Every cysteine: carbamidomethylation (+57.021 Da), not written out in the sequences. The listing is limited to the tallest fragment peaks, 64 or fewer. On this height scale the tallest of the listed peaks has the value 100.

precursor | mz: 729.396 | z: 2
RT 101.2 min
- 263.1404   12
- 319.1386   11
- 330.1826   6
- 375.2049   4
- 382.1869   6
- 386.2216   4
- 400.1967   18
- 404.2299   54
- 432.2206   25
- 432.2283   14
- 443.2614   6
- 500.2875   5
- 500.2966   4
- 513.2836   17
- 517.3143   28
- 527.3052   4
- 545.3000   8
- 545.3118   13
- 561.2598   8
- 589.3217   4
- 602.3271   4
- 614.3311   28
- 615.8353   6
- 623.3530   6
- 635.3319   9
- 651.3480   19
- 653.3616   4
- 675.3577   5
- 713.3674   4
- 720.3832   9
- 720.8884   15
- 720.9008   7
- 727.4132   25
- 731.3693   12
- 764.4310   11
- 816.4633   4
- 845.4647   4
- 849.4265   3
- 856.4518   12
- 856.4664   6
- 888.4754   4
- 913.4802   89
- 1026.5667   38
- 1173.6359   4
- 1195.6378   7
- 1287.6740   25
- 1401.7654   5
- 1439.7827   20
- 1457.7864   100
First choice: GIGGFLGELTLHPF, high
Elemental formula: C70H104N16O18
Calculated mass: 1456.7715 Da
Intensity explained: 78%
Backbone bonds with an ion: 11 of 13
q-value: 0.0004
Neutral mass: 1456.777 Da
Specificity: one end was not made by the enzyme
Marked peaks:
263.1404  y2+
375.2049  int(IGGF)
382.1869  y3-H2O+
400.1967  y3+
404.2299  a5+
432.2206  b5+
513.2836  y4+
517.3143  a6+
527.3052  b6-H2O+
545.3118  b6+
589.3217  b12-H2O++
602.3271  b7+
614.3311  y5+
615.8353  y11++
635.3319  y12-H2O++
713.3674  b8-H2O+
720.3832  prec-H2O++
720.8884  prec-NH3++
727.4132  y6+
731.3693  b8+
856.4518  y7+
913.4802  y8+
1026.5667  y9+
1173.6359  y10+
1195.6378  b12+
1287.6740  y12+
1457.7864  prec+

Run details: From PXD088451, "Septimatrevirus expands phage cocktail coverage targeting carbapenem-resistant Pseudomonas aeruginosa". Proteins extracted in SDT buffer at 95°C, FASP digestion with trypsin, peptides extracted with formic acid/acetonitrile into PEG-preloaded vials; nanoLC (RSLC, 2-column, 108 min) DDA on timsTOF HT. The enzyme used for digestion was trypsin. What were the spectra measured on? timsTOF HT.